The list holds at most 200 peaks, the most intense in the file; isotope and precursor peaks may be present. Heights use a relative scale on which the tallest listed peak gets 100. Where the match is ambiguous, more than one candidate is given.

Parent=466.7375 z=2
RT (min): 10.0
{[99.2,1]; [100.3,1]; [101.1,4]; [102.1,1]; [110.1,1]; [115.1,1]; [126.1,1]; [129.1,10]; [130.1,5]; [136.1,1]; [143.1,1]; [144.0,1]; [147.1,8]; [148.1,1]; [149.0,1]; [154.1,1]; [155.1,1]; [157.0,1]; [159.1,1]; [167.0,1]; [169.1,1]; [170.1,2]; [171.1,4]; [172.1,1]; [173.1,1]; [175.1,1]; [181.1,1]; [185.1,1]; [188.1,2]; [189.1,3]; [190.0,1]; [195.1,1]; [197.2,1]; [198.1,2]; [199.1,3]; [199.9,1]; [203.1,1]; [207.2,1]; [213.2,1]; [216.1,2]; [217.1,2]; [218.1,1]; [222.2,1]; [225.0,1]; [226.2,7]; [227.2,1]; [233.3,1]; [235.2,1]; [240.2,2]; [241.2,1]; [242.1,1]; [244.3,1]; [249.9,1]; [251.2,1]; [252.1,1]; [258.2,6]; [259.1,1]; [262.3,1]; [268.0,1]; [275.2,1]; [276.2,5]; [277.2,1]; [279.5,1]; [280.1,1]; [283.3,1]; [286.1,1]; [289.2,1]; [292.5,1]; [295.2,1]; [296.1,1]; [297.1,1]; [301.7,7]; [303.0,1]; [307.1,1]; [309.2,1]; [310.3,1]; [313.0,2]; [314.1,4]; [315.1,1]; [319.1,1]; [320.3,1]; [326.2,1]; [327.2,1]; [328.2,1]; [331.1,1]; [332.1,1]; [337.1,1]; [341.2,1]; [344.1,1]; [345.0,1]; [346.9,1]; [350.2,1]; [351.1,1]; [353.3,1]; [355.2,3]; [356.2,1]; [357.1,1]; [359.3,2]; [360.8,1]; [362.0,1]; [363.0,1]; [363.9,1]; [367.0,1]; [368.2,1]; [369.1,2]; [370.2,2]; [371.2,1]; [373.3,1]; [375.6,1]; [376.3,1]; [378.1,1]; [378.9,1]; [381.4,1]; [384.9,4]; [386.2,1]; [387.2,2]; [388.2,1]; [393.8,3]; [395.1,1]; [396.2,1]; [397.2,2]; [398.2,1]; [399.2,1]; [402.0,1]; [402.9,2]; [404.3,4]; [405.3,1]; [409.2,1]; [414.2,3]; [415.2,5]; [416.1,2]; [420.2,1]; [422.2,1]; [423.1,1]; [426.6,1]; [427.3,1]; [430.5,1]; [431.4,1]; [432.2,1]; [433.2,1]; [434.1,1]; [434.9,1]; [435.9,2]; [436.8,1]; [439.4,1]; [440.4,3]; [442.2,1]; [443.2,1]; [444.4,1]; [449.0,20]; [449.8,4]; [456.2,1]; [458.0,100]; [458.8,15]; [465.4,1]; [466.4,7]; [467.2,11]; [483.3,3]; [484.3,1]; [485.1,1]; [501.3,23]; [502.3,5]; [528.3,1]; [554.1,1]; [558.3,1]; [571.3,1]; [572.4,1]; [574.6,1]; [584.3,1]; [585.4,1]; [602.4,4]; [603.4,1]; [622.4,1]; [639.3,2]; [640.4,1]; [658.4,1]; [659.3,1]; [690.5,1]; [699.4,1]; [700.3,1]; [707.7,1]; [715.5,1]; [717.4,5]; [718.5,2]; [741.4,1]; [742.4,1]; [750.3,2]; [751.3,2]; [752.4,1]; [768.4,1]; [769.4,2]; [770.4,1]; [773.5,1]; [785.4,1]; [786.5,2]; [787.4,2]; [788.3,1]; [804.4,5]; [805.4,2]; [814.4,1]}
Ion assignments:
147.1,y1 +K
276.2,y2 +E
404.3,y3 +K
501.3,y4 +P
602.4,y5 +T
301.7,y5 2+
717.4,y6 +D
804.4,y7 +S
129.1,y1-H2O
258.2,y2-H2O
387.2,y3-NH3
483.3,y4-H2O
787.4,y7-NH3
199.1,b2-NH3
313.0,b3-H2O
314.1,b3-NH3
414.2,b4-H2O
415.2,b4-NH3
639.3,b6-H2O
769.4,b7-NH3
101.1,a1
458.0,precursor-H2O 2+
388.2,y3-NH3 isotope
405.3,y3 isotope
416.1,b4-NH3 isotope
484.3,y4-H2O isotope
502.3,y4 isotope
603.4,y5 isotope
640.4,b6-H2O isotope
718.5,y6 isotope
770.4,b7-NH3 isotope
788.3,y7-NH3 isotope
805.4,y7 isotope
Top candidate: QSDTPKEK
Match probability: 99%
Formula: C38H65N11O16; Calculated monoisotopic mass: 931.4611 Da; Intensity explained: 53%; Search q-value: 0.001; Source protein: Uncharacterized protein (Ccel_0835, B8I8H9); Location: 62-69; Protein's organism: Ruminiclostridium cellulolyticum; Neutral mass: 931.460 Da; Residues the ladder does not order: none

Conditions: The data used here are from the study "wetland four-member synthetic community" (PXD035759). Conditions of this sample: organism: Ruminiclostridium cellulolyticum + Desulfovibrio vulgaris + Methanospirillum hungatei + Methanosaeta concilii; strain: H10 + Hildenborough + JF-1 + GP6; material: cells (quad-culture cell pellet); medium: modified VM medium with 10 g/L cellulose. For digestion, trypsin was used. Instrument: LTQ Orbitrap Elite (fragmentation by HCD). The fragment scans are low resolution (about ±0.5 m/z).